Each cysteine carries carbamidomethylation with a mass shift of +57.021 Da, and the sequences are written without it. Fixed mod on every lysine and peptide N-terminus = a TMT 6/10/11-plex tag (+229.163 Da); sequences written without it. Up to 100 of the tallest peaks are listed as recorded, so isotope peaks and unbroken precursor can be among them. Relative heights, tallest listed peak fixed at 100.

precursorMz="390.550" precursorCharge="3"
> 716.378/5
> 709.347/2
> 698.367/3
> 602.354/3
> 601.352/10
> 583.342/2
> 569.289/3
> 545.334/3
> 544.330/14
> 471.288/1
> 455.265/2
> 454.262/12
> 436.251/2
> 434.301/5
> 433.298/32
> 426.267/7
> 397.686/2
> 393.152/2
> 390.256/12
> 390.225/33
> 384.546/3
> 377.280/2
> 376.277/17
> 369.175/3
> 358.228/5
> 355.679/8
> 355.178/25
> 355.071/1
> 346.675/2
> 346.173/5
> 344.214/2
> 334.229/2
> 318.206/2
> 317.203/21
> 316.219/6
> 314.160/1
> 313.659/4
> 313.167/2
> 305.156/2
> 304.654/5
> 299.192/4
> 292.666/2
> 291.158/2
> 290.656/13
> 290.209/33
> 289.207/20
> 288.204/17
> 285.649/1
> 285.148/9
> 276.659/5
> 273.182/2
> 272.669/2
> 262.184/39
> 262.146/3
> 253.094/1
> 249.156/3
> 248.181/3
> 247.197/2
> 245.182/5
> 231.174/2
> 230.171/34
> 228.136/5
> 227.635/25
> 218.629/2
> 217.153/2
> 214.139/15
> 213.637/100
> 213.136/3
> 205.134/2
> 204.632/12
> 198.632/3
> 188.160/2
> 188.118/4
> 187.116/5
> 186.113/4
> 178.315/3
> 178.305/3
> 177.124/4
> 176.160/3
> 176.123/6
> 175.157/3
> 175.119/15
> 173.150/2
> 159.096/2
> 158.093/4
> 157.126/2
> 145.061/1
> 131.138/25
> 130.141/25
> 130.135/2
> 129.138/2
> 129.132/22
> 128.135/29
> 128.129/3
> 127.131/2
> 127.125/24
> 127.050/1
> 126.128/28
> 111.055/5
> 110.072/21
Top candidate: SHDGE(-18.01)GK (90%)
Modifications: dehydration on E5
Elemental formula: C44[13C]8H82N12[15N]2O16
Theoretical neutral mass: 1168.6242 Da
Cleavages seen: 6 of 6
Protein's organism: Arabidopsis thaliana
Observed mass: 1168.628 Da
Fragment assignments:
110.072 imm. H
126.128 tag reporter
127.125 tag reporter
127.131 tag reporter
128.129 tag reporter
128.135 tag reporter
129.132 tag reporter
129.138 tag reporter
130.135 tag reporter
130.141 tag reporter
131.138 tag reporter
217.153 y_2^2
218.629 b_2-H2O^2
227.635 b_2^2
228.136 b_2^2 M+1
230.171 intact tag
231.174 intact tag M+1
272.669 y_3^2
285.148 b_3^2
285.649 b_3^2 M+1
289.207 a_1
292.666 y_4-NH3^2
304.654 b_4-H2O^2
305.156 b_4-H2O^2 M+1
313.659 b_4^2
314.160 b_4^2 M+1
317.203 b_1
318.206 b_1 M+1
369.175 b_5^2
376.277 y_1
377.280 y_1 M+1
384.546 precursor-H2O^3
397.686 b_6^2
426.267 a_2
433.298 y_2
434.301 y_2 M+1
436.251 b_2-H2O
454.262 b_2
455.265 b_2 M+1
544.330 y_3
545.334 y_3 M+1
569.289 b_3
583.342 y_4-H2O
601.352 y_4
602.354 y_4 M+1
698.367 y_5-H2O
716.378 y_5

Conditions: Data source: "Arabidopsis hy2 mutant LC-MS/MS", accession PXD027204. The sample derives from Arabidopsis thaliana. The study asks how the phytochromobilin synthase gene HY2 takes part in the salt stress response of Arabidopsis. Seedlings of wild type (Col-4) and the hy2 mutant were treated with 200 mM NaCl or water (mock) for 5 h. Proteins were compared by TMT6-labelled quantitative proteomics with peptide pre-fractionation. The protease used was trypsin. Instrument: Orbitrap Fusion Lumos (fragmentation by HCD).